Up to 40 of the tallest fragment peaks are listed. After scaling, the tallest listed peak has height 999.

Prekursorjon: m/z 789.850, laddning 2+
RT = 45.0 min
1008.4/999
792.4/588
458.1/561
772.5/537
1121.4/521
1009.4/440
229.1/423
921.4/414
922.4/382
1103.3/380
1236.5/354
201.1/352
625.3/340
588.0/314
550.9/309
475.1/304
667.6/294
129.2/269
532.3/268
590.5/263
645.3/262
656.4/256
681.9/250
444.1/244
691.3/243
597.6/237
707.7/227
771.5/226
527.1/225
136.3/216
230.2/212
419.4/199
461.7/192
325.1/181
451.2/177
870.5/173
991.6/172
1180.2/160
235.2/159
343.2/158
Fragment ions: 475.1 [y4] | 691.3 [y6] | 792.4 [y7] | 921.4 [y8] | 461.7 [y8^2] | 1008.4 [y9] | 1121.4 [y10] | 1236.5 [y11] | 229.1 [b2] | 343.2 [b3] | 458.1 [b4] | 325.1 [b3-18] | 201.1 [a2] | 1009.4 [y9 iso1]
Hits:
#1 DLNDLSETTN[Deamidated]GENR | 95%
Modifications: deamidation on N10 | Molecular formula: C61H99N19O30 | Intensity explained: 46% | Cleavages seen: 8 of 13 | Precursor neutral mass: 1577.685 Da

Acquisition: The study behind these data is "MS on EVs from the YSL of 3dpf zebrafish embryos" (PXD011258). Sample from Danio rerio. The sample: material: extracellular vesicles. Protease used: trypsin. MS instrument: LTQ Orbitrap | fragmentation: HCD. Fragments were measured at unit resolution, so match them within 0.5 m/z.